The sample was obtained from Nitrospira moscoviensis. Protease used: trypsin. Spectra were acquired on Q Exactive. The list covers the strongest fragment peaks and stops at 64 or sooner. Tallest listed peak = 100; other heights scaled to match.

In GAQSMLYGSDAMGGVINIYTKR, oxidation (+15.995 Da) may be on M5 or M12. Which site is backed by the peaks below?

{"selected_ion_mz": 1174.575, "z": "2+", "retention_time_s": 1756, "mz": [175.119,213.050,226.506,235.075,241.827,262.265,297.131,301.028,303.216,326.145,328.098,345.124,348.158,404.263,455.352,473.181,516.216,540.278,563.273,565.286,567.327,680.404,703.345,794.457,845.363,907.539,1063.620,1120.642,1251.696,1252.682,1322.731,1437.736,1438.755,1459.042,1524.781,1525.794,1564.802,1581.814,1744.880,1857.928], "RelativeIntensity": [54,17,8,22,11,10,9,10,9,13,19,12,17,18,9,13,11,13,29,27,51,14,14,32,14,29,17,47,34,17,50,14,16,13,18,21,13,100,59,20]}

The modification sits at M5, so the peptide is GAQSM[Oxidation]LYGSDAMGGVINIYTKR. Fits M5, not M12: y12 at 1322.731, y15 at 1581.814 and y16 at 1744.880.

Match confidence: confident
Annotated peaks:
  175.119 y1
  235.075 SM[Oxidation] internal
  303.216 y2
  326.145 b4-H2O
  348.158 SM[Oxidation]L internal
  404.263 y3
  473.181 b5-H2O
  540.278 b6-CH4SO
  567.327 y4
  680.404 y5
  703.345 b7-CH4SO
  794.457 y6
  907.539 y7
  1063.620 y9
  1120.642 y10
  1251.696 y11
  1322.731 y12
  1437.736 y13
  1524.781 y14
  1525.794 y14 isotope
  1564.802 y15-NH3
  1581.814 y15
  1744.880 y16
  1857.928 y17